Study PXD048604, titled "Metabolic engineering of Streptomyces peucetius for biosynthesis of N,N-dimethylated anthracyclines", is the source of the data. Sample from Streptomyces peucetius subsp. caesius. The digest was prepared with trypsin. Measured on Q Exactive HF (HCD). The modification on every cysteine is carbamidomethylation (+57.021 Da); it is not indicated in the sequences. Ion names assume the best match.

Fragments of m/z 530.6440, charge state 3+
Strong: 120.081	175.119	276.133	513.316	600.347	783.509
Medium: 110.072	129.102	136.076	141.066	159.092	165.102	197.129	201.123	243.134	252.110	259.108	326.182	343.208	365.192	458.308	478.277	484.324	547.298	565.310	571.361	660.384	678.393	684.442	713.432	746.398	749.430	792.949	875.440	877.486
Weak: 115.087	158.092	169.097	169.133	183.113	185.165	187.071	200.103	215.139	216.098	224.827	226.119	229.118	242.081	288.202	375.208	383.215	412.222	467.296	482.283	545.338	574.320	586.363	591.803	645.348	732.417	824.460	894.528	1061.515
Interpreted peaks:
- 175.119: y1
- 343.208: y3
- 513.316: y5
- 600.347: y6
- 713.432: y7
- 252.110: b2
- 365.192: b3
- 478.277: b4
- 565.310: b5
- 678.393: b6
- 749.430: b7
- 877.486: b8
- 158.092: y1-NH3
- 326.182: y3-NH3
- 824.460: y8-NH3
- 547.298: b5-H2O
- 660.384: b6-H2O
- 169.097: int. PA
- 183.113: int. LS-H2O
- 200.103: int. AQ
- 201.123: int. LS
- 110.072: imm H
Putative IDs: {"NHLLSLAQLSGIPAR": "99%"}
Share of listed intensity explained: 45%; Cleavages seen: 11 of 14; Protein: ABC transporter ATP-binding protein (OGH68_25160, A0ABY6IEV8); Protein positions: 92-106; Taxon: Streptomyces peucetius; Residues the ladder does not order: N1-H2, G11-I12, P13-A14
Likely interfering peptide: FQVLSPLVR, 2+, precursor 529.82. Ions: b2 276.133, y4 484.324, y5 571.361, y6 684.442, y7 783.509